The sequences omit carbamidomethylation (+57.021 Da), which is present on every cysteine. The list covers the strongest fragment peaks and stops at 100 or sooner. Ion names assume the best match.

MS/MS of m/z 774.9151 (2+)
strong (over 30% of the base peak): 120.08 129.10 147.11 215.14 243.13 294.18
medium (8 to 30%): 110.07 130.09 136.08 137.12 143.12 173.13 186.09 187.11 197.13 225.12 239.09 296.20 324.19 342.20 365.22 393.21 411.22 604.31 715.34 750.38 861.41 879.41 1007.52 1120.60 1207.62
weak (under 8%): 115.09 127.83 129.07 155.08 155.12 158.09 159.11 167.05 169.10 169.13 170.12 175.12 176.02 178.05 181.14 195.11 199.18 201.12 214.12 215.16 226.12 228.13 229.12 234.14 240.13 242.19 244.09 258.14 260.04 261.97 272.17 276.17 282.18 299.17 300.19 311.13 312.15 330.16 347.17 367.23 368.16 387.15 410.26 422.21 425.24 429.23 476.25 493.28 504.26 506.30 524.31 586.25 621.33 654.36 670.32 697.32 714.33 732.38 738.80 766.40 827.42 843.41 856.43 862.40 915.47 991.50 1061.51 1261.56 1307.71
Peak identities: 215.14: a2, 129.10: y1-H2O, 243.13: b2, 120.08: Imm-F, 147.11: y1, 294.18: y2, 130.09: y1-NH3, 225.12: b2-H2O, 879.41: y7, 1007.52: y8, 1207.62: y10, 365.22: y3, 411.22: b4-H2O, 173.13: int. SL-CO, 750.38: y6, 1120.60: y9, 187.11: int. VS, 342.20: b3, 604.31: y10^2, 861.41: y7-H2O, 324.19: b3-H2O, 169.10: int. VS-H2O, 621.33: y5, 766.40: prec-NH3^2, 201.12: int. SL, 476.25: y4-NH3, 862.40: y7-NH3, 429.23: b4, 493.28: y4, 524.31: b5-H2O, 300.19: int. LVS, 387.15: int. Q(deam)EQ, 242.19: int. LK, 282.18: int. LVS-H2O, 258.14: int. KQ(deam), 504.26: y8^2, 347.17: int. QAF, 276.17: y2-H2O, 159.11: int. VS-CO
Interpretation: ELVSLKQ(deam)EQQAFK
Estimated probability: 99%
PTMs: deamidation on Q7; Formula: C69H113N17O23; Calculated monoisotopic mass: 1547.8195 Da; Bonds covered: 11 of 12; Organism: Homo sapiens; Precursor neutral mass: 1547.816 Da

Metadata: Source organism: Homo sapiens. Recorded for this sample: strain: HEK293; material: NOX4 co-immunoprecipitate from cell lysate; treatment: bait: anti-NOX4 antibody; mixed: NOX4 overexpressing versus control HEK293 cells; fraction: gel slice 06. The digesting enzyme was trypsin. Fragmentation was carried out by HCD.